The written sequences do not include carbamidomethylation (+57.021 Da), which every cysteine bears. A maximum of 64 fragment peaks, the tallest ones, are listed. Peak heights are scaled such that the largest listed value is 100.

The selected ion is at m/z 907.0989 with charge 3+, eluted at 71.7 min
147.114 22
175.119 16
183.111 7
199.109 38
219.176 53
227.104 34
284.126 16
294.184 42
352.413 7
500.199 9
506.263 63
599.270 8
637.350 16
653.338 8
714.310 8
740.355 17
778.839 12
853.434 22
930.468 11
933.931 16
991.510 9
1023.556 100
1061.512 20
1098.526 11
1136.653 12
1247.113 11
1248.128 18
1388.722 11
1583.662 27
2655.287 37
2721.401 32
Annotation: y1 +K (147.114), y2 +F (294.184), y4 +PD (506.263), y5 +F (653.338), y6 +S (740.355), y9 +GII (1023.556), y10 +I (1136.653), y11(2+) +H (637.350), y12 +D (1388.722), y22(2+) (1247.113), b2 +PE (227.104), b3 +G (284.126), b5 +SE (500.199), b6 +V (599.270), b7 +D (714.310), b14 (1583.662), b17(2+) +IGI (933.931), b20-H2O(2+) (1098.526), a2 (199.109)
Match: PEGSEVDM(+15.99)VEEIDHIGIISFPDFK - firm, 99%
Mods: oxidation on M8
Elemental formula: C121H183N27O42S
Calculated monoisotopic mass: 2718.2735 Da
Mass error: +0.5 ppm
Explained intensity: 66%
Cleavages seen: 15 of 23
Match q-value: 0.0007
From protein: Complement C5 (C5, P01031)
Observed mass: 2718.275 Da
Specificity: one end was not made by the enzyme
Order not fixed by the main ion series: P1-E2, S4-E5, M8-I12, G16-I17, P21-D22

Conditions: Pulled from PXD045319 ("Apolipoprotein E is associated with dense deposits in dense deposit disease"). The biological material was derived from Homo sapiens. Sample conditions: material: laser-microdissected glomeruli (FFPE kidney biopsy); clinical group: dense deposit disease. Enzyme: trypsin.